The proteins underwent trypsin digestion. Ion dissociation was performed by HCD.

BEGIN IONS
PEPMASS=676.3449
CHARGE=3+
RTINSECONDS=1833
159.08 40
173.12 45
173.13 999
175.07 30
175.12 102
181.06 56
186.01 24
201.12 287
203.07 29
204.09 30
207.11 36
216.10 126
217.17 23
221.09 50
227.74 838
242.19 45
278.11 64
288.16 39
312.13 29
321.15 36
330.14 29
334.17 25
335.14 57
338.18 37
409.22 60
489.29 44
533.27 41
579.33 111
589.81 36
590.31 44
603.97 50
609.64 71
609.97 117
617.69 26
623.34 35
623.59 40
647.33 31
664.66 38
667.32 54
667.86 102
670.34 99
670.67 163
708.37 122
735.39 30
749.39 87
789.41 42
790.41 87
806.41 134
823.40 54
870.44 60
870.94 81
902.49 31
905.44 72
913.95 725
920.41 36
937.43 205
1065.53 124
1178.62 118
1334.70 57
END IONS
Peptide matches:
- SLSQNYGVLKNDEGIAYR	almost certain, 99%
PTMs: none
Molecular formula: C88H139N25O30
Intensity explained: 74%
Cleavages seen: 15 of 17
Stretches of unproven order: G7-V8, G14-I15
Annotation:
- a2, 173.13
- y1, 175.12
- b2, 201.12
- SQ internal, 216.10
- YG internal, 221.09
- LK internal, 242.19
- NY internal, 278.11
- b3, 288.16
- SQN-H2O internal, 312.13
- y2-NH3, 321.15
- SQN internal, 330.14
- NYG internal, 335.14
- y2, 338.18
- y3, 409.22
- y9++, 533.27
- y5, 579.33
- y10++, 589.81
- y10++ isotope, 590.31
- y16+++, 609.64
- y16+++ isotope, 609.97
- y17+++, 647.33
- y12++, 667.86
- precursor-H2O+++, 670.34
- precursor-NH3+++, 670.67
- y6, 708.37
- y13++, 749.39
- y14++, 806.41
- y7, 823.40
- y15++, 870.44
- y15++ isotope, 870.94
- y16-NH3++, 905.44
- y16++, 913.95
- y8-NH3, 920.41
- y8, 937.43
- y9, 1065.53
- y10, 1178.62
- y12, 1334.70